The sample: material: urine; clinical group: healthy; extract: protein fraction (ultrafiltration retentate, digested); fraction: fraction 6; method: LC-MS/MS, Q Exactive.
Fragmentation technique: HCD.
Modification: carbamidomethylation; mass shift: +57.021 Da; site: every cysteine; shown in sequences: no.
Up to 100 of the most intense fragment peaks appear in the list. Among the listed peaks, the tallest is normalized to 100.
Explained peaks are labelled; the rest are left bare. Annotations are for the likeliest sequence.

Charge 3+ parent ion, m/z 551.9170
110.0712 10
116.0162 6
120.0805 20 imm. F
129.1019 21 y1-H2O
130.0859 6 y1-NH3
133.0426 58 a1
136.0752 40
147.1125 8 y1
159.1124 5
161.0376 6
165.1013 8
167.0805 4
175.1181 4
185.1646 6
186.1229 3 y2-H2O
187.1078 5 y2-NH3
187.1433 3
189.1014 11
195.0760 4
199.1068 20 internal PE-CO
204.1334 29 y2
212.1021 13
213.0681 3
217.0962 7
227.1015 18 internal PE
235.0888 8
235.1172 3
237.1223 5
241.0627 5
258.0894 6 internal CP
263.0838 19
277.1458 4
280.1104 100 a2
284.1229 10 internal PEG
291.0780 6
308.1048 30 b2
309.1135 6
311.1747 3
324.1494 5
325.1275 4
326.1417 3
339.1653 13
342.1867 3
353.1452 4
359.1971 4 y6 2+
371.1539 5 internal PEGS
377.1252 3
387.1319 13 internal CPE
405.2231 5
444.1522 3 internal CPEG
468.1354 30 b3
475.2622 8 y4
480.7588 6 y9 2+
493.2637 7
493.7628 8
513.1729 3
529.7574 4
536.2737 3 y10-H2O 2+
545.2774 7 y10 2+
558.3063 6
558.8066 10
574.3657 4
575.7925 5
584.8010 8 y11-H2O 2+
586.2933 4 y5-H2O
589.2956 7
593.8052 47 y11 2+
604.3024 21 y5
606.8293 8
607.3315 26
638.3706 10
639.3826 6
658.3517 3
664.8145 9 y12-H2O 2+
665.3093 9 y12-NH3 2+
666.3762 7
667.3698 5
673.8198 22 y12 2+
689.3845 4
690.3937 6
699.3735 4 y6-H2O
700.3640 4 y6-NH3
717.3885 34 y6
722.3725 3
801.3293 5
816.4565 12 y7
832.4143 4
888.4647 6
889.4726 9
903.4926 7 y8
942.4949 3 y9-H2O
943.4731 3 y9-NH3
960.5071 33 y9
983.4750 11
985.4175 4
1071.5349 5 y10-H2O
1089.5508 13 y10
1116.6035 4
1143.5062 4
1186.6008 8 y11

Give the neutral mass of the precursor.
1652.729 Da, the result of (m/z minus 1.00728) times 3.

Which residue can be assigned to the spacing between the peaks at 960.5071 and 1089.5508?
Spacing 129.0437 -> glutamate (E), residue mass 129.0426.

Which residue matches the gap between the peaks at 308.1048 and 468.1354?
Taking the difference yields 160.0306, in agreement with cysteine (C) with carbamidomethylation, residue mass 160.0306.

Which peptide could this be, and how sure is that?
CFCPEGSVLERDGK (almost certain)